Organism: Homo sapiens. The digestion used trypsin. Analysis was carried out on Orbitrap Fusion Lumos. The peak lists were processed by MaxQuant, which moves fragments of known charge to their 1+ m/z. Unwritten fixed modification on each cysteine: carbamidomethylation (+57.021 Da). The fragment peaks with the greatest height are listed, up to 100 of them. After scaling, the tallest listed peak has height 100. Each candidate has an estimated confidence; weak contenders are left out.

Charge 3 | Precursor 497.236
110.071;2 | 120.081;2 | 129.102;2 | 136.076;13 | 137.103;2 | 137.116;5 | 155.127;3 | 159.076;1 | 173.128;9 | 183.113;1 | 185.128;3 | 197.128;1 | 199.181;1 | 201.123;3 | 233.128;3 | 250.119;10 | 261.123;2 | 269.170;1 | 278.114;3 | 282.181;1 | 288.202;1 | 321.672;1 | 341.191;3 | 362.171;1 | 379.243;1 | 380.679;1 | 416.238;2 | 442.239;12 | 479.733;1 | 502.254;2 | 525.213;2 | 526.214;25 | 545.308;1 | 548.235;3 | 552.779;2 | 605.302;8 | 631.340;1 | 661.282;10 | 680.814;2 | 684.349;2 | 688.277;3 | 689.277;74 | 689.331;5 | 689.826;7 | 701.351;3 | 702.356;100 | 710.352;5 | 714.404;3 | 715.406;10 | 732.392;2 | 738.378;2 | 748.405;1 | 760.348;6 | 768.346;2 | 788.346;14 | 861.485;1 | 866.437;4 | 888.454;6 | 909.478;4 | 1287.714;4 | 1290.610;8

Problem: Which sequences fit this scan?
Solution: DR(+10)EDYVPYTGEK(+8) - 0.99

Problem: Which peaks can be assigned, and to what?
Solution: 136.076 -> Imm-Y, 137.116 -> y1-H2O, 155.127 -> y1, 159.076 -> internal TG, 197.128 -> internal VP, 233.128 -> internal PY-CO, 261.123 -> internal PY, 341.191 -> y3, 362.171 -> internal PYT, 442.239 -> y4, 526.214 -> b4, 548.235 -> internal PYTGE, 605.302 -> y5, 661.282 -> a5, 684.349 -> y6-H2O, 689.277 -> b5, 702.356 -> y6, 760.348 -> a6, 788.346 -> b6

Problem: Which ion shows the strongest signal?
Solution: mz=702.356; ion=y6; description=the last 6 residues (PYTGEK), charge 1+